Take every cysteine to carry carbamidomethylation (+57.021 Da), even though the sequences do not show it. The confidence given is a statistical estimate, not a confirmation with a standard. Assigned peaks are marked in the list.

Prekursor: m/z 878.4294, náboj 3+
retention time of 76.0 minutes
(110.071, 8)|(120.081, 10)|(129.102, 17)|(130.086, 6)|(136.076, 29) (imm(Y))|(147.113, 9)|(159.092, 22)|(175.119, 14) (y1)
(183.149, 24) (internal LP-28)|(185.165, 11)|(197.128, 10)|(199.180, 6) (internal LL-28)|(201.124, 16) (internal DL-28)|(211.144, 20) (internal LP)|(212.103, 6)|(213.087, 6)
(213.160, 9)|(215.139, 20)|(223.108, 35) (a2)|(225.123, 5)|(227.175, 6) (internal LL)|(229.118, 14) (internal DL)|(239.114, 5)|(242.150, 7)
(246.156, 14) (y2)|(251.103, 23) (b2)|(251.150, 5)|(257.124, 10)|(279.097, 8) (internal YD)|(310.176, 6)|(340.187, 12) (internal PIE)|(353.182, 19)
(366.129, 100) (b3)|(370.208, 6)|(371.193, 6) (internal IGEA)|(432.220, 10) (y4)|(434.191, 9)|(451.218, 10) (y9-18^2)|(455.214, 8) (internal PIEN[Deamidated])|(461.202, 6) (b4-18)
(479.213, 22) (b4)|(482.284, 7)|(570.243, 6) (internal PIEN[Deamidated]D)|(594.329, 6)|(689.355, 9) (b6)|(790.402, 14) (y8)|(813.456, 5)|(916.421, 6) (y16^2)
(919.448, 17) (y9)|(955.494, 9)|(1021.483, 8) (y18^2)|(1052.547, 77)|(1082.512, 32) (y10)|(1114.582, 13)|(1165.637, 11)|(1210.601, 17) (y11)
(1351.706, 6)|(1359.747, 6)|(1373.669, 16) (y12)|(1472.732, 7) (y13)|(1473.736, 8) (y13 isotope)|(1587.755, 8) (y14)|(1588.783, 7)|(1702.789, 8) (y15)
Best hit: SYDLLPIEN[Deamidated]DVYKYETSGIGEAR
Chance of being right: 98%
PTMs: deamidation on N9 | Monoisotopic mass: 2632.2544 Da | Error: +4.5 ppm | Explained intensity: 61% | Source protein: Syntaxin-binding protein 1 (STXBP1, P61764) | Location: 253-275 | Taxon: Homo sapiens

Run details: Material from Homo sapiens was analysed. Sample conditions: clinical group: histologically normal; time: adult; material: frontal cortex; extract: SDS-PAGE gel protein fractionation; method: gel fractionation, LTQ Orbitrap Elite; fraction: 11. Ions fragmented via HCD.